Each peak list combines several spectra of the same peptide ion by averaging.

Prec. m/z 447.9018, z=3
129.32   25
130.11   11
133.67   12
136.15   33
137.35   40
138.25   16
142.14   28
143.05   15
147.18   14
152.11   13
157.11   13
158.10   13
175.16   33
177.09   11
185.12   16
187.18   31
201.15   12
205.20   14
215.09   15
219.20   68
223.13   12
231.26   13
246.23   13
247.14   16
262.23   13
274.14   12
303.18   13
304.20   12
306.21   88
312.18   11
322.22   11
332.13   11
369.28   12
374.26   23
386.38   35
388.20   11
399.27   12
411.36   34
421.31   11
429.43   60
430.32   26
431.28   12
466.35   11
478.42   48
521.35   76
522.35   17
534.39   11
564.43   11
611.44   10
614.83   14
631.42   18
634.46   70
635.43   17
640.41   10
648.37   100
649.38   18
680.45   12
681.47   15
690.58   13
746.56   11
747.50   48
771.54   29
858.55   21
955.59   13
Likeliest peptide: LTGDPSHLFAAGR [0.99]
Mods: none | Elemental formula: C59H92N18O18 | Calculated monoisotopic mass: 1340.6837 Da | Share of listed intensity explained: 35% | Cleavages seen: 10 of 12 | Order not shown by the fragments: G3-D4, A11-G12
Fragment matches: 175.16 is y_1, 187.18 is a_2, 215.09 is b_2 or y_2-17, 303.18 is y_3, 369.28 is b_4-18, 374.26 is y_4, 386.38 is y_7^2, 411.36 is b_8^2, 466.35 is b_5-18, 478.42 is y_9^2, 521.35 is y_5, 522.35 is y_5 iso1, 564.43 is y_11^2, 614.83 is y_12^2, 634.46 is y_6, 635.43 is y_6 iso1, 771.54 is y_7, 858.55 is y_8, 955.59 is y_9

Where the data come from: Sample from Zea mays. Fragmentation method: HCD. MS2 resolution: low (0.5 m/z tolerance).